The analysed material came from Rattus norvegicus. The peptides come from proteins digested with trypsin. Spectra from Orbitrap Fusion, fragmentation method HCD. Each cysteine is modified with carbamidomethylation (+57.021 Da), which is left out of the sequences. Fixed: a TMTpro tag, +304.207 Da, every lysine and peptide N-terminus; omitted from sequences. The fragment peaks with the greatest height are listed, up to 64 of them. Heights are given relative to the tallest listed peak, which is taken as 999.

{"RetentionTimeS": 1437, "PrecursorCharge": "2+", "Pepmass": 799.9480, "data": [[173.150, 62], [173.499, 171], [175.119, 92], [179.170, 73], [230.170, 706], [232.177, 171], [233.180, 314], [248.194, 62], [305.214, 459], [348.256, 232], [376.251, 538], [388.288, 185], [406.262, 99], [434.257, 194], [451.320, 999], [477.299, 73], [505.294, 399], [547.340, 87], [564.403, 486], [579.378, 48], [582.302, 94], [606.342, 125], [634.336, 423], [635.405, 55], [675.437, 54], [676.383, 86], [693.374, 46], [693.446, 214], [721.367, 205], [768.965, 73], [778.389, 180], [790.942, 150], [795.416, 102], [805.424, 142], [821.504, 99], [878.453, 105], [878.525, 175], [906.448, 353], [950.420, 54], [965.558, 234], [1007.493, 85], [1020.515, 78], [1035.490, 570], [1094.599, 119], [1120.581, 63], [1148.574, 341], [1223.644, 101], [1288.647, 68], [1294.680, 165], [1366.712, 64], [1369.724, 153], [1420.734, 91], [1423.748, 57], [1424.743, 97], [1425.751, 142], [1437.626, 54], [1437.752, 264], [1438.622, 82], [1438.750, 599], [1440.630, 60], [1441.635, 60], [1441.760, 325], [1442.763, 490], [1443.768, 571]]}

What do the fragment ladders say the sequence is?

The precursor has m/z 799.9480 and charge 2+, which gives a neutral mass of 1597.881 Da.

y series, read from the C-terminus, beginning at water plus a proton (19.018):
y1 451.320: +432.302 = K(+304.21)
y2 564.403: +113.083 = L/I
y3 693.446: +129.043 = E
y4 821.504: +128.058 = Q
y5 878.525: +57.021 = G
y6 965.558: +87.033 = S
y7 1094.599: +129.041 = E
y8 1223.644: +129.045 = E
MH+ - last y ion: 375.24 = A with the terminal +304.21

Beginning at a proton (1.007), read the b ions from the N-terminus:
b1 376.251: +375.244 = A with the terminal +304.21
b2 505.294: +129.043 = E
b3 634.336: +129.042 = E
b4 721.367: +87.031 = S
b5 778.389: +57.022 = G
b6 906.448: +128.059 = Q
b7 1035.490: +129.042 = E
b8 1148.574: +113.084 = L/I
The whole peptide (MH+ - H2O) lies 432.30 above the last b ion, matching K(+304.21)

Spectrum assigned to AEESGQELK (calc. 1597.881 Da). The ladders do not distinguish L from I.

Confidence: almost certain, 99%
Fragment matches:
mz,ion
451.320,y1
564.403,y2
693.446,y3
821.504,y4
878.525,y5
965.558,y6
1094.599,y7
1223.644,y8
376.251,b1
505.294,b2
634.336,b3
721.367,b4
778.389,b5
906.448,b6
1035.490,b7
1148.574,b8
675.437,y3-18
348.256,a1
477.299,a2
606.342,a3
693.374,a4
878.453,a6
1007.493,a7
1120.581,a8
790.942,parent-18(2+)
305.214,intact tag